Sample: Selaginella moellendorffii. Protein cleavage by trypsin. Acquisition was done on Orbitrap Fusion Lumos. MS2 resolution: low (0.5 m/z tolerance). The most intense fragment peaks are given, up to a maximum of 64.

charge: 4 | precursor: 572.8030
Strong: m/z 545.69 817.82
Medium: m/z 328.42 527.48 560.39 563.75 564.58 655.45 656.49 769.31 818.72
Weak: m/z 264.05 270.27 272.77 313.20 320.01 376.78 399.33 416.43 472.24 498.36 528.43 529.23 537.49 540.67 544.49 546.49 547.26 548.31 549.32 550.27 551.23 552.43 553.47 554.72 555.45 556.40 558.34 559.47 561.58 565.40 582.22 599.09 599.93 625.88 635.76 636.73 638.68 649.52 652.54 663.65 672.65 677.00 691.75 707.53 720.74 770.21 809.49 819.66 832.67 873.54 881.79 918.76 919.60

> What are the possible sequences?
RIEQQPPNETIEEVHEVLK (confidence 99%)

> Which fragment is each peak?
  270.27 b2
  328.42 b5++
  399.33 b3
  527.48 b4
  528.43 b4 iso1
  545.69 y14+++
  599.09 y10++
  655.45 b5
  656.49 b5 iso1
  663.65 y11++
  707.53 y6-NH3
  720.74 y12++
  769.31 y13++
  817.82 y14++

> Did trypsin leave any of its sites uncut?
The sequence shows 1: after R1.